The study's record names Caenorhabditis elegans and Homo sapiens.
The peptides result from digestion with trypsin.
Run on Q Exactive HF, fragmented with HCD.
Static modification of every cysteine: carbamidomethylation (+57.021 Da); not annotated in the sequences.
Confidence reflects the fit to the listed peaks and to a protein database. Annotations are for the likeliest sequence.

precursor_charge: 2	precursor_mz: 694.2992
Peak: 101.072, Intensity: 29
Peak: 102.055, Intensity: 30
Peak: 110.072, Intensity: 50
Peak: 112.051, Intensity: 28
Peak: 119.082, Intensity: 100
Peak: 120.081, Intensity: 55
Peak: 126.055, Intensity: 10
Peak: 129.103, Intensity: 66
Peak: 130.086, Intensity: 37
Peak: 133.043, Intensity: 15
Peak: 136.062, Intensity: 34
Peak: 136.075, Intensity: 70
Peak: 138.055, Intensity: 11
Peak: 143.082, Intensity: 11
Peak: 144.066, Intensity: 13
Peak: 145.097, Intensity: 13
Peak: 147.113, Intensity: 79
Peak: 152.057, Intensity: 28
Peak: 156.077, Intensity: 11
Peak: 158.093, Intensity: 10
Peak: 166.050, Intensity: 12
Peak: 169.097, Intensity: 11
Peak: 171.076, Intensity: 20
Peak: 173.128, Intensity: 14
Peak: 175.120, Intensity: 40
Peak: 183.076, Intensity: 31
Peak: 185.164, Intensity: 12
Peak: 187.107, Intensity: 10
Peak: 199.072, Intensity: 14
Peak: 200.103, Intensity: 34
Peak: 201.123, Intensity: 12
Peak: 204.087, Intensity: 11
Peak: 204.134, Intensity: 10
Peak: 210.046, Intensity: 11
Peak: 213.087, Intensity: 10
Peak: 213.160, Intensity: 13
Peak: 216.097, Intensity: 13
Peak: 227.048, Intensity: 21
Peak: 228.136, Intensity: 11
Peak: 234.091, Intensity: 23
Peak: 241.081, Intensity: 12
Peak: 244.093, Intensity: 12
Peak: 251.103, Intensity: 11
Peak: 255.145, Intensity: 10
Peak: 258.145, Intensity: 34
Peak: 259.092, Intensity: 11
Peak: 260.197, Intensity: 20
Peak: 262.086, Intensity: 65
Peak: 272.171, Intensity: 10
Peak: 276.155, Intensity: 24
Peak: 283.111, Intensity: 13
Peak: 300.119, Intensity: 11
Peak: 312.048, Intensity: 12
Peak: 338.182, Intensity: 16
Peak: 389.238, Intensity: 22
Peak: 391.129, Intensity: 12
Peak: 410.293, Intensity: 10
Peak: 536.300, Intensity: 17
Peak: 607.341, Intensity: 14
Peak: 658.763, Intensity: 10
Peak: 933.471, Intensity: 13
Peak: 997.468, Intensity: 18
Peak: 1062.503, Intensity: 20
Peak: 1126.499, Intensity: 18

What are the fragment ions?
147.11 (y1 +K) | 276.16 (y2 +E) | 389.24 (y3 +L) | 536.30 (y4 +F) | 607.34 (y5 +A) | 997.47 (y8 +NEM(+15.99)) | 1126.50 (y9 +E) | 262.09 (b2 +TC) | 391.13 (b3 +E) | 129.10 (y1-H2O) | 130.09 (y1-NH3) | 258.15 (y2-H2O) | 933.47 (y8-CH4SO) | 1062.50 (y9-CH4SO) | 234.09 (a2) | 102.06 (immonium E) | 120.08 (immonium F) | 133.04 (immonium C(cam))

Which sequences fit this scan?
TCENEM(+15.99)AFLEK
Confidence: near certain

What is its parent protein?
Stromal interaction molecule 1 (stim-1, G5EF60, Caenorhabditis elegans), residues 297 to 307.

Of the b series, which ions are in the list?
b2 and b3.

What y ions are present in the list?
y1, y2, y3, y4, y5, y8 and y9.